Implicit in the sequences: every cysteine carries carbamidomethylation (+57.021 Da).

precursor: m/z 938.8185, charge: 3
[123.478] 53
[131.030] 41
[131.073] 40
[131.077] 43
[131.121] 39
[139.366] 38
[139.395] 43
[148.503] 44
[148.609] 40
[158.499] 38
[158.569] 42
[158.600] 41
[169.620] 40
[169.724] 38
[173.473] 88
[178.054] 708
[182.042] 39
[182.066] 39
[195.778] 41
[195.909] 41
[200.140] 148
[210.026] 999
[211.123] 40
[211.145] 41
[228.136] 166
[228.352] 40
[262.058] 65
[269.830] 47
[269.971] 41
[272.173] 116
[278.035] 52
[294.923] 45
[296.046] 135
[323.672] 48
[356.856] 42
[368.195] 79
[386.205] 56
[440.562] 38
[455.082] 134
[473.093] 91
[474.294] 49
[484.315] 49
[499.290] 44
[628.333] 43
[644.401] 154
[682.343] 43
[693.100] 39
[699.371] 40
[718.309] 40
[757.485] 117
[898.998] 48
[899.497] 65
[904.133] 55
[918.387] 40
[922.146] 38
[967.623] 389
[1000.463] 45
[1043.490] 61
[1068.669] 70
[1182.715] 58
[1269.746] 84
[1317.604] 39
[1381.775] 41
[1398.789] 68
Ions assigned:
474.29 y4
644.40 y6 +GL
757.49 y7 +I
967.62 y9 +PI
484.32 y9^2+
1068.67 y10 +T
1182.72 y11 +N
1269.75 y12 +S
1398.79 y13 +E
228.14 b2 +NI
386.21 b4 +SA
499.29 b5 +L
628.33 b6 +E
699.37 b7 +A
1000.46 b10 +GED
1317.60 b13 +PYG
1381.78 y13-17
899.00 y17-18^2+
899.50 y17-17^2+
368.20 b4-18
682.34 b7-17
200.14 a2
Interpretation: NISALEAGEDPYGVESNTPIIGLDLVK
Est. probability: 99%
Mods: none; Elemental formula: C124H200N30O44; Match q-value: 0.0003; Observed mass: 2813.434 Da; Cleavage: one end was not made by the enzyme

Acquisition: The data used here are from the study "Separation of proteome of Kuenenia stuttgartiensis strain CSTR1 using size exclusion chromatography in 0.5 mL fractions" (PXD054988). Sample organism: Candidatus Kuenenia stuttgartensis. Sample conditions: run type: fraction series; strain: CSTR1; material: cell extract; extract: size exclusion fraction F18 (0.5 mL); fraction: F18. The proteins had been digested by trypsin. The fragmentation method was HCD, and the measurements were made on Orbitrap Fusion.